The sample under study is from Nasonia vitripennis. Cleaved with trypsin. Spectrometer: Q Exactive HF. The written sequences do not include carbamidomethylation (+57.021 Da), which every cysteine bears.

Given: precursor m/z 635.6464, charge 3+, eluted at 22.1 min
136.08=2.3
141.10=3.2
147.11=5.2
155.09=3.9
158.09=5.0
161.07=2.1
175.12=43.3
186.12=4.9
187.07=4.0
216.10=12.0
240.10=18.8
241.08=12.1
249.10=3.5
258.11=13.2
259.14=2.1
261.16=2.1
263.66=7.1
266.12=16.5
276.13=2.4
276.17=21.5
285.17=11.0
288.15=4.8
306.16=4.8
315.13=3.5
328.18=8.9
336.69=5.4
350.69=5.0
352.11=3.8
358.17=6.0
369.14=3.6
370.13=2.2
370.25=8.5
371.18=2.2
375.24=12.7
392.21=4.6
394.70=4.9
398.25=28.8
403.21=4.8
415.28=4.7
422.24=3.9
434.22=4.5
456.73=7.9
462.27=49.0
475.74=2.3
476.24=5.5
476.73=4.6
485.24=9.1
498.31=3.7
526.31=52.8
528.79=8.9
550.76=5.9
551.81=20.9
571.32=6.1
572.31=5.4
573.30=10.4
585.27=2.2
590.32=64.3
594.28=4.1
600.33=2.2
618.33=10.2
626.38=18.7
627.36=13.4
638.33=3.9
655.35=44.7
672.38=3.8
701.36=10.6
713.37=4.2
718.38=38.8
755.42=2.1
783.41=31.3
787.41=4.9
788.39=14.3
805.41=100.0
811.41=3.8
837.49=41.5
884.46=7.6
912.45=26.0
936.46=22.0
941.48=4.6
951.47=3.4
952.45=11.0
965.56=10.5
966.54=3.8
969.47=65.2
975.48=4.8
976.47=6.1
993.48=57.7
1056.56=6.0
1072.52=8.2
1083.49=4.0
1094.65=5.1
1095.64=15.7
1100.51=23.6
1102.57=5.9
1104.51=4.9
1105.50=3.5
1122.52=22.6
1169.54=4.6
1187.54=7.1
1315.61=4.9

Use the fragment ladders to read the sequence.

The precursor, m/z 635.6464 with charge state 3+, has neutral mass 1903.917 Da.

y series, reading in from the C-terminus, initial value water plus a proton (19.018):
y1 175.12: +156.10 = R
y2 276.17: +101.05 = T
y3 375.24: +99.07 = V
y4 462.27: +87.03 = S
y5 590.32: +128.05 = Q
y6 718.38: +128.06 = Q
y7 805.41: +87.03 = S
y8 936.46: +131.05 = M
y9 993.48: +57.02 = G
y10 1122.52: +129.04 = E
From: last y ion; to: whole peptide (MH+); difference: 782.40 = an open gap

b-ion ladder, read starting at the N-terminus, from a single proton (1.007):
b2 285.17: +284.16 = a gap that could be Q + R
b3 398.25: +113.08 = L/I
b4 526.31: +128.06 = Q
b5 655.35: +129.04 = E
b6 783.41: +128.06 = Q
b7 912.45: +129.04 = E
b8 969.47: +57.02 = G
b9 1100.51: +131.04 = M
b10 1187.54: +87.03 = S
b11 1315.61: +128.07 = Q

These steps get as far as [284.16 Da]LQEQEGMSQQSVTR, leaving the gaps open. Mass does not tell L from I, so L stands for either.

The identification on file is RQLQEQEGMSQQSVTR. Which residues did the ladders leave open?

284.16: RQ, 284.160 by calculation
Its calculated mass is 1903.917 Da, and the precursor gives 1903.917.

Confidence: 99%
Peaks accounted for:
158.09 y1-NH3
175.12 y1
187.07 EG internal
216.10 SQ internal
240.10 QE-H2O internal
258.11 QE internal
259.14 y2-NH3
263.66 b4²⁺
276.17 y2
285.17 b2
315.13 QEG internal
328.18 b5²⁺
350.69 y6-H2O²⁺
370.25 a3
375.24 y3
392.21 b6²⁺
394.70 y7-NH3²⁺
398.25 b3
403.21 y7²⁺
456.73 b7²⁺
462.27 y4
476.24 b8-H2O²⁺
485.24 b8²⁺
498.31 a4
526.31 b4
550.76 b9²⁺
572.31 y5-H2O
573.30 y5-NH3
585.27 b10-H2O²⁺
590.32 y5
594.28 b10²⁺
655.35 b5
701.36 y6-NH3
718.38 y6
755.42 a6
783.41 b6
787.41 y7-H2O
788.39 y7-NH3
805.41 y7
912.45 b7
936.46 y8
941.48 a8
951.47 b8-H2O
952.45 b8-NH3
969.47 b8
993.48 y9
1072.52 a9
1083.49 b9-NH3
1100.51 b9
1104.51 y10-H2O
1105.50 y10-NH3
1122.52 y10
1169.54 b10-H2O
1187.54 b10
1315.61 b11